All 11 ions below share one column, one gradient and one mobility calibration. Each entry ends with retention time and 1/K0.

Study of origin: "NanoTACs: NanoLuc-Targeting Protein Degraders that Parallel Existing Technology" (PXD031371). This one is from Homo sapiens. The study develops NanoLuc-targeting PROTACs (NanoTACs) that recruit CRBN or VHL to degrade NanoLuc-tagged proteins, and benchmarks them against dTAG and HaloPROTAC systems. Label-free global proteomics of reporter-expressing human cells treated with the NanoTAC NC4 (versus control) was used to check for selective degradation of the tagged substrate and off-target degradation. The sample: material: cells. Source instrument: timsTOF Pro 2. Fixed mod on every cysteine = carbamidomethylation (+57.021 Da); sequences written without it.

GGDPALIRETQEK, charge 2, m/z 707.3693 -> 1/K0 0.978, RT 40.1 min
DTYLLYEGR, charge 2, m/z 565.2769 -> 1/K0 0.870, RT 68.4 min
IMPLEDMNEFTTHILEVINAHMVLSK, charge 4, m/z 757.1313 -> 1/K0 0.949, RT 118.4 min
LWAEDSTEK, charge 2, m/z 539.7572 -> 1/K0 0.839, RT 42.7 min
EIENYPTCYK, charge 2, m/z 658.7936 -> 1/K0 0.906, RT 49.8 min
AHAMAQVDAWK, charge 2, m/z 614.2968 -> 1/K0 0.889, RT 45.7 min
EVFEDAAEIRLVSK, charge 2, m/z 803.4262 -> 1/K0 1.049, RT 77.6 min
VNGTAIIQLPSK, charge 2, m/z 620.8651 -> 1/K0 0.906, RT 69.0 min
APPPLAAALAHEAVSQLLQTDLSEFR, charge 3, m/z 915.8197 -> 1/K0 1.007, RT 115.4 min
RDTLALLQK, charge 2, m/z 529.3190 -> 1/K0 0.848, RT 49.6 min
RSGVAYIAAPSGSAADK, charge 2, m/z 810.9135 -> 1/K0 1.014, RT 44.9 min